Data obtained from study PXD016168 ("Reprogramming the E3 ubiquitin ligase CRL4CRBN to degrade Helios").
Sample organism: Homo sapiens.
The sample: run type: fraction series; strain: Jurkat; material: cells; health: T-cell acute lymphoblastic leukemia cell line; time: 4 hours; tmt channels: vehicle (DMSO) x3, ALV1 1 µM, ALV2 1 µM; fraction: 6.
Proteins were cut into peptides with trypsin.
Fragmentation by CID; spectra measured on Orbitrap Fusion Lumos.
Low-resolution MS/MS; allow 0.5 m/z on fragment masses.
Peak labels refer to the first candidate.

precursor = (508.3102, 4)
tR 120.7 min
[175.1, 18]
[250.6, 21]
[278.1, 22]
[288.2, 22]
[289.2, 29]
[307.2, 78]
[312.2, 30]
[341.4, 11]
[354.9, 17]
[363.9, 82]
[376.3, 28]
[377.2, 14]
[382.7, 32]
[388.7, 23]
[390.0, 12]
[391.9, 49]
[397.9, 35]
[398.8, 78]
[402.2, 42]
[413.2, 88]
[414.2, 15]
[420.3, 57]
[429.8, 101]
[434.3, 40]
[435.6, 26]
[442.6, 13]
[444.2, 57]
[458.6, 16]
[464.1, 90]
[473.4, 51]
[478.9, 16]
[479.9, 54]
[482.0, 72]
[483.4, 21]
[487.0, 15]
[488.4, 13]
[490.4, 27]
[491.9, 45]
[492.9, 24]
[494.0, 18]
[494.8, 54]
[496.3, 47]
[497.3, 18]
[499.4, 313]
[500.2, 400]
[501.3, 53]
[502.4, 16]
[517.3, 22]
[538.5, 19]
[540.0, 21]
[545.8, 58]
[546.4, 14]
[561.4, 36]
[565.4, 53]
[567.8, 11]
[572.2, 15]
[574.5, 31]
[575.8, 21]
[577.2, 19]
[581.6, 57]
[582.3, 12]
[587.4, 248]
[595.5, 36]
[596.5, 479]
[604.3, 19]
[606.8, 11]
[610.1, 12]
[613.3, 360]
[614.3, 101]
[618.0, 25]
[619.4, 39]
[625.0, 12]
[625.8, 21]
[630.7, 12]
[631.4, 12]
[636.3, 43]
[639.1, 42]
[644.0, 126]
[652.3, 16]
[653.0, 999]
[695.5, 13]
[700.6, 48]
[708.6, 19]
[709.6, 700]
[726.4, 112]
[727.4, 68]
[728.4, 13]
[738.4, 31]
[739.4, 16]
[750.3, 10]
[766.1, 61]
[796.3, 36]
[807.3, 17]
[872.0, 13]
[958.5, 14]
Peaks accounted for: y2 (312.2); y6^2+ (363.9); y3 (413.2); y3 iso1 (414.2); y7^2+ (420.3); y9^2+ (499.4); y4 (500.2); y4 iso1 (501.3); b7-H2O^2+ (587.4); b7^2+ (596.5); y5 (613.3); y5 iso1 (614.3); b8-H2O^2+ (644.0); b8^2+ (653.0); b9^2+ (709.6); y6 (726.4); y6 iso1 (727.4); b10^2+ (766.1)
Suggested sequence: (+229.16)-IK(+229.16)FDAGTLLLSTHR
Match probability: 99%
Formula: C87[13C]8H158N22[15N]2O24
Monoisotopic mass: 2029.2090 Da
Species: Homo sapiens
Neutral mass: 2029.212 Da
Order not shown by the fragments: I1-A5, G6-T7, H13-R14